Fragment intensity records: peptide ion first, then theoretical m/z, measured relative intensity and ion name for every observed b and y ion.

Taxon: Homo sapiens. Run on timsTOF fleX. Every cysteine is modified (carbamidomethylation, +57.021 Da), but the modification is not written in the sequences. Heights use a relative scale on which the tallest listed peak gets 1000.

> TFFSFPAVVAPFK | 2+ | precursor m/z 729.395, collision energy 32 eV
'249.123': 182 (b2)
'391.234': 264 (y3)
'396.192': 216 (b3)
'462.271': 253 (y4)
'483.224': 193 (b4)
'561.340': 398 (y5)
'630.292': 245 (b5)
'660.408': 33 (y6)
'731.445': 178 (y7)
'798.382': 305 (b7)
'828.498': 1000 (y8)
'897.451': 175 (b8)
'975.566': 401 (y9)
'996.519': 201 (b9)
'1062.598': 554 (y10)
'1067.556': 82 (b10)
'1209.667': 260 (y11)

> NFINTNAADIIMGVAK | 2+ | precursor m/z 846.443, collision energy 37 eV
'590.293': 830 (b5)
'775.373': 924 (b7)
'846.410': 1000 (b8)
'846.475': 509 (y8)
'1430.767': 170 (y14)
'1545.773': 924 (b15)

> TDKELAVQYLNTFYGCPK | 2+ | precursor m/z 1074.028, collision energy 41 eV
'624.281': 850 (y5)
'658.341': 562 (b6)
'757.409': 1000 (b7)
'771.349': 650 (y6)
'872.397': 325 (y7)
'885.468': 625 (b8)
'1262.587': 675 (y10)

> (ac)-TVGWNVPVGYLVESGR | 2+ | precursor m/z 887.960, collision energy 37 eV
'600.278': 1000 (b5)
'699.346': 791 (b6)
'823.431': 814 (y7)
'895.467': 1000 (b8)
'1076.573': 814 (y10)
'1115.552': 826 (b10)
'1175.642': 616 (y11)

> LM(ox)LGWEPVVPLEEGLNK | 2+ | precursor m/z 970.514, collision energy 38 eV
'261.156': 1000 (y2)
'374.211': 730 (b3)
'431.232': 753 (b4)
'617.312': 865 (b5)
'689.346': 674 (y6)
'746.354': 607 (b6)
'899.483': 730 (y8)
'942.475': 124 (b8)
'1041.544': 214 (b9)
'1194.673': 124 (y11)
'1323.715': 225 (y12)
'1566.816': 270 (y14)

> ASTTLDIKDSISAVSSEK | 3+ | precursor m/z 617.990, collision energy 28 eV
'450.219': 471 (y4)
'473.248': 713 (b9^2)
'474.256': 463 (b5)
'549.288': 353 (y5)
'573.306': 662 (b11^2)
'575.801': 368 (y11^2)
'689.857': 382 (y13^2)
'707.357': 250 (y7)
'746.399': 478 (y14^2)
'796.923': 1000 (y15^2)
'820.441': 500 (y8)
'847.446': 154 (y16^2)
'945.489': 279 (b9)
'1032.521': 331 (b10)

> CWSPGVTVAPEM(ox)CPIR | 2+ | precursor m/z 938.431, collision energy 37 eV
'347.117': 854 (b2)
'434.149': 225 (b3)
'545.286': 596 (y4)
'588.224': 540 (b5)
'687.292': 854 (b6)
'788.340': 506 (b7)
'887.408': 551 (b8)
'918.417': 652 (y7)
'958.445': 618 (b9)
'989.454': 1000 (y8)
'1088.523': 169 (y9)
'1189.570': 112 (y10)
'1442.713': 135 (y13)
'1529.745': 540 (y14)

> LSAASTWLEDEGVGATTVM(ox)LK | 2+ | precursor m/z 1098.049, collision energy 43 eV
'260.197': 812 (y2)
'343.198': 562 (b4)
'407.232': 862 (y3)
'430.230': 625 (b5)
'506.301': 538 (y4)
'531.277': 337 (b6)
'607.348': 525 (y5)
'708.396': 812 (y6)
'717.357': 600 (b7)
'779.433': 788 (y7)
'830.441': 625 (b8)
'836.455': 350 (y8)
'935.523': 625 (y9)
'959.483': 625 (b9)
'992.544': 712 (y10)
'1121.587': 238 (y11)
'1203.553': 462 (b11)
'1236.614': 137 (y12)
'1260.574': 688 (b12)
'1359.643': 612 (b13)
'1365.657': 600 (y13)
'1416.664': 1000 (b14)
'1478.741': 300 (y14)
'1487.701': 300 (b15)
'1588.749': 325 (b16)

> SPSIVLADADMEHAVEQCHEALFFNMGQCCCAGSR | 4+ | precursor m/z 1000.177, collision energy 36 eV
'319.172': 268 (y3)
'385.208': 140 (b4)
'390.210': 274 (y4)
'484.277': 255 (b5)
'528.194': 471 (y9^2)
'550.240': 293 (y5)
'593.715': 1000 (y10^2)
'597.361': 433 (b6)
'710.271': 261 (y6)
'768.872': 306 (b15^2)
'783.425': 427 (b8)
'797.805': 369 (y13^2)
'870.302': 261 (y7)
'998.360': 185 (y8)
'1055.382': 280 (y9)
'1166.960': 153 (y19^2)
'1186.422': 140 (y10)
'1300.465': 446 (y11)
'1564.699': 287 (b28^2)

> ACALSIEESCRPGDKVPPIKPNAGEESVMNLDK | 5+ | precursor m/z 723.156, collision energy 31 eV
'232.075': 589 (b2)
'416.196': 365 (b4)
'489.267': 720 (y4)
'503.228': 486 (b5)
'616.312': 925 (b6)
'620.307': 299 (y5)
'702.327': 1000 (y13^2)
'719.376': 514 (y6)
'745.355': 234 (b7)
'766.375': 654 (y14^2)
'773.835': 664 (b14^2)
'806.408': 206 (y7)
'871.443': 252 (y16^2)
'887.417': 561 (b16^2)
'919.969': 645 (y17^2)
'935.450': 458 (y8)
'961.430': 234 (b9)
'969.504': 336 (y18^2)
'1033.551': 299 (y19^2)
'1121.514': 234 (y10)
'1277.561': 159 (b11)
'1403.647': 430 (y13)
'1531.742': 93 (y14)